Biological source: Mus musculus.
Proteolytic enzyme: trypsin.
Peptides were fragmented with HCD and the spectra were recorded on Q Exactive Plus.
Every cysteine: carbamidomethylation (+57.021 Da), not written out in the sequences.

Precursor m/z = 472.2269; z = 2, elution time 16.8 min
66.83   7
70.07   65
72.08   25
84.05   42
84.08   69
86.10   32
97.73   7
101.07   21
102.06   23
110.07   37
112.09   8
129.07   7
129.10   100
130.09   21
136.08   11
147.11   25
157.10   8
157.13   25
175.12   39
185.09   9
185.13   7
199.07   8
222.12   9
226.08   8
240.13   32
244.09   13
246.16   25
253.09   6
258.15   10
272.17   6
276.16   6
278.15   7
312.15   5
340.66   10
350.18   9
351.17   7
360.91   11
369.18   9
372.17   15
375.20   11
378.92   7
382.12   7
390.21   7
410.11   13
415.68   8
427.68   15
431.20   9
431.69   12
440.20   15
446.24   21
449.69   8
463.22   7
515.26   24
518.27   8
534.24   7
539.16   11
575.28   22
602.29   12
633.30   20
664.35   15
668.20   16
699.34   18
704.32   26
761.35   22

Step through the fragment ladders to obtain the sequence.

The precursor ion (m/z 472.2269, charge 2+) has a neutral mass of 942.439 Da.

y-ion ladder, read starting at the C-terminus, from H2O plus a proton (19.018):
y1 175.12: +156.10 = R
y2 246.16: +71.04 = A
y3 375.20: +129.04 = E
y4 446.24: +71.04 = A
y5 575.28: +129.04 = E
y6 704.32: +129.04 = E
From the final y ion to the whole peptide (MH+): 239.13 = a stretch of undetermined residues

b series (read from the N-terminus; start 1.007, a proton):
b ion 240.13: +239.12 = a stretch of undetermined residues
b ion 369.18: +129.05 = E

These steps get as far as [239.12 Da]EEAEAR, leaving the gaps open.

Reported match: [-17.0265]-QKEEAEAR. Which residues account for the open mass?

[-17.0265]-QK accounts for the 239.12 gap (calc. 239.127).
Peptide mass: 942.441 Da (calculated).

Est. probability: 0.99
Ion assignments:
* 84.05 = a1
* 84.08 = imm. K-NH3
* 101.07 = imm. Q
* 102.06 = imm. E
* 112.09 = imm. R-NH3
* 175.12 = y1
* 222.12 = b2-H2O
* 240.13 = b2
* 246.16 = y2
* 351.17 = b3-H2O
* 369.18 = b3
* 375.20 = y3
* 446.24 = y4
* 463.22 = precursor-H2O++
* 575.28 = y5
* 704.32 = y6